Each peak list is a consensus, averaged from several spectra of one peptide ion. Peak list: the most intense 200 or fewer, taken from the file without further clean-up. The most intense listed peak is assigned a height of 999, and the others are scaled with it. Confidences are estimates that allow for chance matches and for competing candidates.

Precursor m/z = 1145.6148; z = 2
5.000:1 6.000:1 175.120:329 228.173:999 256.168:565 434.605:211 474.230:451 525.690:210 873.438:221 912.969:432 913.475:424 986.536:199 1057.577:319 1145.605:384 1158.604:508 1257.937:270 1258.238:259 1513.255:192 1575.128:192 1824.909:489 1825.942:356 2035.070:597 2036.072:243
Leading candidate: (cam)-VVPLPGPC(cam)AAITALSAAGLPSDR
Assignment confidence: 0.90
Modified residues: carbamidomethylation on the N-terminus and carbamidomethylation on C8; Molecular formula: C100H168N28O31S; Matched intensity: 83%; Protein: Ribosomal RNA small subunit methyltransferase I (rsmI, P67087); Order taken from the database: V1-V2, P3-L4, P5-I11, S15-L19, P20-D22
Fragment matches: y1 = 175.120; a2 = 228.173; b2 = 256.168; y4 = 474.230; y9 = 873.438; y19++ = 912.969; y19++ M+1 = 913.475; y10 = 986.536; y11 = 1057.577; prec++ = 1145.605; y12 = 1158.604; y19 = 1824.909; y19 M+1 = 1825.942; y21 = 2035.070; y21 M+1 = 2036.072

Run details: The material is from Escherichia coli. The spectra were recorded with HCD fragmentation.